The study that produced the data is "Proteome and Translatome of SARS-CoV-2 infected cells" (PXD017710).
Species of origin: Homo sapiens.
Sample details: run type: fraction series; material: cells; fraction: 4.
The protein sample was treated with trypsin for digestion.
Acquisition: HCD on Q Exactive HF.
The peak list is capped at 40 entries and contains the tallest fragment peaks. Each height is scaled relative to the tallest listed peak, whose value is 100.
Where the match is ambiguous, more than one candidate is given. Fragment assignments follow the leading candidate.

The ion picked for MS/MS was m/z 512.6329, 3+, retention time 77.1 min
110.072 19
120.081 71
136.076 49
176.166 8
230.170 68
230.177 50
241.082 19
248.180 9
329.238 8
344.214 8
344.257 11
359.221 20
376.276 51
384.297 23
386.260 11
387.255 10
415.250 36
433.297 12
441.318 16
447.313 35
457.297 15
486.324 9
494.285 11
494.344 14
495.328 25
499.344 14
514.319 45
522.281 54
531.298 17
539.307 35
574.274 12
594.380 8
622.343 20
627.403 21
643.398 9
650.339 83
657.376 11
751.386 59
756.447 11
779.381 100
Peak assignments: 120.081 = imm(F), 230.170 = cleaved tag, 376.276 = y1, 514.319 = b3, 415.250 = b2, 447.313 = y2, 627.403 = b4, 756.447 = b5, 387.255 = a2, 486.324 = a3, 344.214 = b1, 594.380 = y3
Candidates:
  (+229.16)-NAVLEADFAK(+229.16) (99%)
Formula: C64[13C]8H116N14[15N]2O20; Precursor error: +0.5 ppm; Explained intensity: 34%; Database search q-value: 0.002; Protein's organism: Homo sapiens; Observed mass: 1534.877 Da; Residues whose order the peaks leave open: A6-D7